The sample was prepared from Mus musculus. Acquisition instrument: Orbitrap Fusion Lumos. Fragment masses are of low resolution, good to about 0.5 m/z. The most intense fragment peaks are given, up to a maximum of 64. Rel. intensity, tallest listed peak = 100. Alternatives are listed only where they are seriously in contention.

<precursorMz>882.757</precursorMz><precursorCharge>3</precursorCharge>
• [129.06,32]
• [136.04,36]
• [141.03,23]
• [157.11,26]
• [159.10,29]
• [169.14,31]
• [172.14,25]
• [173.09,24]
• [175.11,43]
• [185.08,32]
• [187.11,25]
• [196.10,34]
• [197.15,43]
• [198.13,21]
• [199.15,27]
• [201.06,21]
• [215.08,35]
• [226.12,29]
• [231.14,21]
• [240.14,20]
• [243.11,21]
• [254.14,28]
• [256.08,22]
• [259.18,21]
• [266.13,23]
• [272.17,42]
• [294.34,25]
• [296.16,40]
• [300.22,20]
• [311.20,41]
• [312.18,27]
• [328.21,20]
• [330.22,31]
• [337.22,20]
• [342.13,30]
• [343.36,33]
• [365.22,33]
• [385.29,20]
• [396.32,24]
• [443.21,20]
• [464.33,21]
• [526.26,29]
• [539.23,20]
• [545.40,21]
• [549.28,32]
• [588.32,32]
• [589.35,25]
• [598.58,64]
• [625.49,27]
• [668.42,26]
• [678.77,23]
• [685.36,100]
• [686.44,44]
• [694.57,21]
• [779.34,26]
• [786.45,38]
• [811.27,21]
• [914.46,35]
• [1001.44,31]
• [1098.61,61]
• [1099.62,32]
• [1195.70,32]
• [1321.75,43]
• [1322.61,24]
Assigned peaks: no assignments
Candidates, best first: unknown
Measured neutral mass: 2645.249 Da